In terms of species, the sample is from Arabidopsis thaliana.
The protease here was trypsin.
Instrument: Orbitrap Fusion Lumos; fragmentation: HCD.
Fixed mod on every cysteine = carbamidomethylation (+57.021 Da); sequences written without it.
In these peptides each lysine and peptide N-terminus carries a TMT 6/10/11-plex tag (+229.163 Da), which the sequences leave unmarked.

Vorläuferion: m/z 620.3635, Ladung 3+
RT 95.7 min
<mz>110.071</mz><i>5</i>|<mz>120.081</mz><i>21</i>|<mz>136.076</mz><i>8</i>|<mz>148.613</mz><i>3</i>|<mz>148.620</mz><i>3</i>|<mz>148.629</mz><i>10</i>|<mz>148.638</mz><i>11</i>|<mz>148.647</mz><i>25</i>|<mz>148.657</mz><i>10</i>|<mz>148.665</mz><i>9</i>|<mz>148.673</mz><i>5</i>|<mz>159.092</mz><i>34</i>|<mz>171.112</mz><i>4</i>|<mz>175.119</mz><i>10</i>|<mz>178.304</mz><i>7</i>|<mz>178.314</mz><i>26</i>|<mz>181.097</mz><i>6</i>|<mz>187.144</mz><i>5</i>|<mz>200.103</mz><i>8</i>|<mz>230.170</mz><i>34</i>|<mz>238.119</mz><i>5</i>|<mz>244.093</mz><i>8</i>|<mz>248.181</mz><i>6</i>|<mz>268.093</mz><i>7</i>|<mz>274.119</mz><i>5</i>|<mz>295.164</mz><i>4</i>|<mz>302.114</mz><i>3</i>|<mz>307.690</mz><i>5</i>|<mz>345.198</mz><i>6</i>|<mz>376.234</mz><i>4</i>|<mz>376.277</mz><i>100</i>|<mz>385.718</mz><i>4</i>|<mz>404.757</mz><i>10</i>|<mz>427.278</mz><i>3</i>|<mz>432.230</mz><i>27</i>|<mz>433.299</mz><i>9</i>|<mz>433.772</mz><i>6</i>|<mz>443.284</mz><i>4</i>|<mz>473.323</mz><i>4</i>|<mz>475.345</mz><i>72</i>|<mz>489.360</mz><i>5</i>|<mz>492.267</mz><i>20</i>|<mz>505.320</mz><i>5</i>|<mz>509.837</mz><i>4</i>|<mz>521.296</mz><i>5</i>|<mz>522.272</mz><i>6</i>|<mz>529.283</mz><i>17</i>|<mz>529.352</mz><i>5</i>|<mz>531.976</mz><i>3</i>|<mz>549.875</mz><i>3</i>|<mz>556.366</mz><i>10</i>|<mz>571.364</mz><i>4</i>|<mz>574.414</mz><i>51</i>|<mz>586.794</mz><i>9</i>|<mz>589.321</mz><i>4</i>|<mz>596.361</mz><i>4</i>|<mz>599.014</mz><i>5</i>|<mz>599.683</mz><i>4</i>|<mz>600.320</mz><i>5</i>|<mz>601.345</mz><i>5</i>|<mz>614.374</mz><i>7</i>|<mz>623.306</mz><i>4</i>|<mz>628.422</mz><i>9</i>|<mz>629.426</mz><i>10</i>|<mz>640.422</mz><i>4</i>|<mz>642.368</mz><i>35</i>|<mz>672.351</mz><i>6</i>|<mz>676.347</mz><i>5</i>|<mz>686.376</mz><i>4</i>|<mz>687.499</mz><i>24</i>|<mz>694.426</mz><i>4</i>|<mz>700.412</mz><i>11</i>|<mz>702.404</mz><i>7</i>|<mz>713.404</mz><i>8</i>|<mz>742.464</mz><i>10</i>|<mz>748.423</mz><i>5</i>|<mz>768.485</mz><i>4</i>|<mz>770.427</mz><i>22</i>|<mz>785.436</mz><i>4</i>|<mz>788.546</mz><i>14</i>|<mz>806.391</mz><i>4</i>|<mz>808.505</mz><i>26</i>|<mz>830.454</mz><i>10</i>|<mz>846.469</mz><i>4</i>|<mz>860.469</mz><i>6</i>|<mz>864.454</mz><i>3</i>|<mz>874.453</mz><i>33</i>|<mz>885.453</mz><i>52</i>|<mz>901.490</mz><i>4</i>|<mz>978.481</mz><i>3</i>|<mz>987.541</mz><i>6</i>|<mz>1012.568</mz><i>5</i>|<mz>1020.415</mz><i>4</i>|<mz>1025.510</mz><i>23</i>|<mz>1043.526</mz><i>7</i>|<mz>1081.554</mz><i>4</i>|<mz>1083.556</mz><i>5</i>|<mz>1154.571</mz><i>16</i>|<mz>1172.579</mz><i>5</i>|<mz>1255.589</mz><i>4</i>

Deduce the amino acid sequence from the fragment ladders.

The precursor ion at m/z 620.3635 carries charge 3+, so its neutral mass is 1858.069 Da.

y series, reading in from the C-terminus, initial value water plus a proton (19.018):
y1 376.277: +357.259 = K(+229.16)
y2 475.345: +99.068 = V
y3 574.414: +99.069 = V
y4 687.499: +113.085 = L/I
y5 788.546: +101.047 = T
Gap between the last y ion and the whole peptide (MH+): 1070.53 = residues left unassigned

Take a proton (1.007) as the start and read the b series from the N-terminus:
b2 432.230: +431.223 = a gap consistent with A + M, or D + S, after taking off the terminal +229.16
b3 529.283: +97.053 = P
b4 642.368: +113.085 = L/I
b5 770.427: +128.059 = Q
b6 885.453: +115.026 = D
b8 1172.579: +287.126 = a gap consistent with M + R, or T + W

Between the cleavages of b 885.453 and y 788.546, by the precursor mass: 186.08 = W

Putting the steps together: <431.223>PLQDWTLVVK. This is not a full sequence. Leu and Ile weigh the same, so both are written L.

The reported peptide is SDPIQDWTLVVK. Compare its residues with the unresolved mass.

[+229.1629]-SD weighs 431.222, for the gap of 431.223.
The peptide's calculated mass is 1858.061 Da.

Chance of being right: 99%
Peaks accounted for:
- y1, 376.277
- y2, 475.345
- y3, 574.414
- y4, 687.499
- y5, 788.546
- b2, 432.230
- b3, 529.283
- b4, 642.368
- b5, 770.427
- b6, 885.453
- b8, 1172.579
- b8-H2O, 1154.571
- a4, 614.374
- internal QD, 244.093
- internal DW-CO, 274.119
- internal DW, 302.114
- immonium W, 159.092
- tag ion, 230.170